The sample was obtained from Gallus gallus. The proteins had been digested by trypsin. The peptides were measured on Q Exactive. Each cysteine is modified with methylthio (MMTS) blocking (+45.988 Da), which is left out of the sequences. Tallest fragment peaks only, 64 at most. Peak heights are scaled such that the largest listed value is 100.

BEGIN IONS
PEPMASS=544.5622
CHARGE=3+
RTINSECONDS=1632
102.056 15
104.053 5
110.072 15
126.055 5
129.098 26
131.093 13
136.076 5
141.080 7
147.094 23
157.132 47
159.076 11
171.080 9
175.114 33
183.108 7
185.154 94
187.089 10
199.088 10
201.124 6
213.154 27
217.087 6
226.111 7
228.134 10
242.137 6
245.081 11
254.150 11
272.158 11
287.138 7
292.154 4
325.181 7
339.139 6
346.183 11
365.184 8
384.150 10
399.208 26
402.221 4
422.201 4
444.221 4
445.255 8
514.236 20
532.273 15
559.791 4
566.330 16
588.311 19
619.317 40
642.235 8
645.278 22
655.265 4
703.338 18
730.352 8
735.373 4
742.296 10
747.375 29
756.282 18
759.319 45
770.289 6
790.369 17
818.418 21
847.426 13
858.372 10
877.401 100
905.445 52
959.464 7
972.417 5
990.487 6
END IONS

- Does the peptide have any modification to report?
  No modifications to list.

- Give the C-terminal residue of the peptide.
  Arginine (R)

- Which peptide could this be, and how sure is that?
  QSADEENVNMDSHR
Confidence: high

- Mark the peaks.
  E immonium at 102.056, M immonium at 104.053, H immonium at 110.072, b3 at 287.138, b4-H2O at 384.150, y3 at 399.208, y4 at 514.236, b6-H2O at 642.235, y5 at 645.278, y6-NH3 at 742.296, b7-H2O at 756.282, y6 at 759.319, y7 at 858.372, y8 at 972.417

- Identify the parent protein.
  CD99 molecule (chicken D blood group) (CD99, A0A3Q3A7M3), residues 149 to 162.

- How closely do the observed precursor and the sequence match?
  From the calculated m/z, 544.5620, an error of +0.4 ppm follows.

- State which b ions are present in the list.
  b3.

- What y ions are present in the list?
  y3, y4, y5, y6, y7 and y8.